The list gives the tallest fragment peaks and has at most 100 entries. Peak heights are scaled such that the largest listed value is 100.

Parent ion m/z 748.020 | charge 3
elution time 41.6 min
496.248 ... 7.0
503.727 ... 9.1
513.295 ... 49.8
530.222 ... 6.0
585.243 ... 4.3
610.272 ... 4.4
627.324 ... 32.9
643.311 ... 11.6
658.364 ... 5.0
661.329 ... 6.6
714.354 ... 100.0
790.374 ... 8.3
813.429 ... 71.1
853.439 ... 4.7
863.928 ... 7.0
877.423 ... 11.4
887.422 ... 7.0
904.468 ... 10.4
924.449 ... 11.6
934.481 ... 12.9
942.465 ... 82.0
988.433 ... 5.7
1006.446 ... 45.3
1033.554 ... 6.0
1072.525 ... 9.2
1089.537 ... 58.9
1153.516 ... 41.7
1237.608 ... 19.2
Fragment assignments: y6+ at 627.324, y7+ at 714.354, y8+ at 813.429, y9+ at 942.465, y10+ at 1089.537, b4+ at 530.222, b5+ at 643.311, b6+ at 790.374, b8+ at 1006.446, b8++ at 503.727, b9+ at 1153.516, y5-NH3+ at 496.248, y9-H2O+ at 924.449, b8-H2O+ at 988.433
Suggested sequence: NK[Carbamidomethyl]DDIFSEFFEVSNPSGPR
Certainty: uncertain, 40%
Close rivals: NKDD[Carbamidomethyl]IFSEFFEVSNPSGPR [outside chance, 10%]; NKD[Carbamidomethyl]DIFSEFFEVSNPSGPR [outside chance, 10%]; [Carbamidomethyl]-NKDDIFSEFFEVSNPSGPR [outside chance, 10%]; none of these [outside chance, 30%]
Neutral mass: 2241.038 Da

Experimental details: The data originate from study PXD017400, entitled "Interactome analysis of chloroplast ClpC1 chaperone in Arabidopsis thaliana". The sample analysed here came from Arabidopsis thaliana. Sample conditions: material: rosette leaf, StrepTactin affinity eluate. Enzyme used for proteolysis: trypsin. Data were collected on Q Exactive.